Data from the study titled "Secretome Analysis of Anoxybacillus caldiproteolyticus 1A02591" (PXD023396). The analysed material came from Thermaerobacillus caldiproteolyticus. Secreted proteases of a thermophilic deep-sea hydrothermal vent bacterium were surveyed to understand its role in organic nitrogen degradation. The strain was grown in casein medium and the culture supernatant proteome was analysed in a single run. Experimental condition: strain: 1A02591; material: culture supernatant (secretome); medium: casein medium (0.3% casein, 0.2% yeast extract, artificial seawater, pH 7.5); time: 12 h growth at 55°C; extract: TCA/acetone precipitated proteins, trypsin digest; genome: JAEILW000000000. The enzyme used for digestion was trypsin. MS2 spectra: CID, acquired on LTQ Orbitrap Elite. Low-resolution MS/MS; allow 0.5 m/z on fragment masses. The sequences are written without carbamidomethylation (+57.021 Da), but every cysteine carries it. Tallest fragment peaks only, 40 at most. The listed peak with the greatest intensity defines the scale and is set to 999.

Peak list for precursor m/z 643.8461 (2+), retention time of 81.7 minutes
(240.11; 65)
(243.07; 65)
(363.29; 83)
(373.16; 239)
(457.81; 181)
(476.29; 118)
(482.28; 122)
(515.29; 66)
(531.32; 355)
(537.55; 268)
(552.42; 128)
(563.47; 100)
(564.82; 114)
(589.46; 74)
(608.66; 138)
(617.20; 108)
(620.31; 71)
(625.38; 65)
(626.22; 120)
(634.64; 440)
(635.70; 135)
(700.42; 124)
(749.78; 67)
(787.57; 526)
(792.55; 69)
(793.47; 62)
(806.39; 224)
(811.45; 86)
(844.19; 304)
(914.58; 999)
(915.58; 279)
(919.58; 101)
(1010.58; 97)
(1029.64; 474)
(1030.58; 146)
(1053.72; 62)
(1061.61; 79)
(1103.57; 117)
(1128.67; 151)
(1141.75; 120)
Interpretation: ASVDPDLLLESK [confident, 99%]
Monoisotopic mass: 1285.6765 Da
Precursor error: +0.9 ppm
Share of listed intensity explained: 52%
Species: Thermaerobacillus caldiproteolyticus
Order taken from the database: P5-L7, S11-K12
Fragment matches: 240.11 is b3-H2O; 363.29 is y3; 373.16 is b4; 457.81 is y8++; 476.29 is y4; 515.29 is y9++; 564.82 is y10++; 589.46 is y5; 608.66 is y11++; 634.64 is prec-H2O++; 811.45 is b8; 914.58 is y8; 915.58 is y8 isotope; 1029.64 is y9; 1030.58 is y9 isotope; 1053.72 is b10; 1128.67 is y10